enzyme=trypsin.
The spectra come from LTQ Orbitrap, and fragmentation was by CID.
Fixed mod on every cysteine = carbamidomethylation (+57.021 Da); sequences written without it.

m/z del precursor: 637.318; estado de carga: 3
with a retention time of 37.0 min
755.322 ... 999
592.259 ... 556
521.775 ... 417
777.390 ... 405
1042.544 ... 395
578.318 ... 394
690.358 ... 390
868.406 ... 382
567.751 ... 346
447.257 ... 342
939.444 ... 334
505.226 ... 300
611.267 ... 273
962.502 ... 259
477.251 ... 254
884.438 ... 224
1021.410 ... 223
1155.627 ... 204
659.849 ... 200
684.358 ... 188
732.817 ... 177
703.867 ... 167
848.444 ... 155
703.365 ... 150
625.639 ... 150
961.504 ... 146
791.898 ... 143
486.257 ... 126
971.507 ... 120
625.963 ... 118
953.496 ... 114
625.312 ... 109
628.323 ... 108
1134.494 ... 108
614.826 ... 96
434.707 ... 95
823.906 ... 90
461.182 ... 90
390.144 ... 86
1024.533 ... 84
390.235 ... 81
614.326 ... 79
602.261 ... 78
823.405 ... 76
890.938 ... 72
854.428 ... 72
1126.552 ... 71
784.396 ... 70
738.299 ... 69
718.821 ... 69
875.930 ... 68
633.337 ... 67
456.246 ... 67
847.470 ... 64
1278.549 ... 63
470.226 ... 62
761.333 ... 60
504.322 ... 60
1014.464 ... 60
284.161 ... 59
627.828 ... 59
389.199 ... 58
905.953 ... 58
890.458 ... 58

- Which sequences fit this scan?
  AAAELDISTVAIYSNEDK, probability 0.99

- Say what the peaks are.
  505.226 → y4
592.259 → y5
755.322 → y6
868.406 → y7
434.707 → y7++
939.444 → y8
470.226 → y8++
784.396 → y14++
884.438 → y16++
456.246 → b5
684.358 → b7
971.507 → b10
1042.544 → b11
1155.627 → b12
738.299 → y6-NH3
875.930 → y16-NH3++
854.428 → b9-H2O
953.496 → b10-H2O
1024.533 → b11-H2O

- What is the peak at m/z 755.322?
  Assignment for m/z 755.322: y6, i.e. the last 6 residues (YSNEDK), charge 1+.